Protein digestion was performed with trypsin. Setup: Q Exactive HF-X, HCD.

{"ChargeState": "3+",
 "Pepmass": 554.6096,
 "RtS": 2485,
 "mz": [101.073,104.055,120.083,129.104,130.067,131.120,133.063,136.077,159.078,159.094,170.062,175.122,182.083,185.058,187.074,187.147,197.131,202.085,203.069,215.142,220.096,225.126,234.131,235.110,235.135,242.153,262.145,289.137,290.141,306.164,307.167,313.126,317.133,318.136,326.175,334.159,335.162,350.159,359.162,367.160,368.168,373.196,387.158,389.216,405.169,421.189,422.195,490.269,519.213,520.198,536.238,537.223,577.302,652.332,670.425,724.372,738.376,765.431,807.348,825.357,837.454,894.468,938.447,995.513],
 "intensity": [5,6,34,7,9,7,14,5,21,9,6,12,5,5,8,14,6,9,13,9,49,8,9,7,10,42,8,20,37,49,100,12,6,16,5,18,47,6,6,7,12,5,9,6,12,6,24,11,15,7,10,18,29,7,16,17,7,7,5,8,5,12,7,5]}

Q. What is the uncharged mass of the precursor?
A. From (m/z − 1.00728) × 3 we get 1660.807 Da.

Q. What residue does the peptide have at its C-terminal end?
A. That is arginine (R).

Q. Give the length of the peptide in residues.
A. It has 15 residues.

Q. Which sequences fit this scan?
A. DATNNHTALFSTVDR (prob. 99%)

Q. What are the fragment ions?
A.
120.083  immonium F
577.302  y5
159.078  a2
724.372  y6
318.136  b6-H2O++
175.122  y1
490.269  y4
187.074  b2
825.357  b8
938.447  b9
738.376  y13++
389.216  y3
807.348  b8-H2O
837.454  y7

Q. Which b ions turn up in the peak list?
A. b2, b8 and b9.

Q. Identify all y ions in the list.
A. y1, y3, y4, y5, y6, y7 and y13.

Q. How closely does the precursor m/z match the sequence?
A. With a calculated m/z of 554.6008, the error comes to +15.9 ppm.

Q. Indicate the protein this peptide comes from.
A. UDP-N-acetylmuramyl-tripeptide synthetase (murE, A0ABS7V3T1, Leuconostoc gelidum), residues 125 to 139 (not unique: other genes encoding it, 2).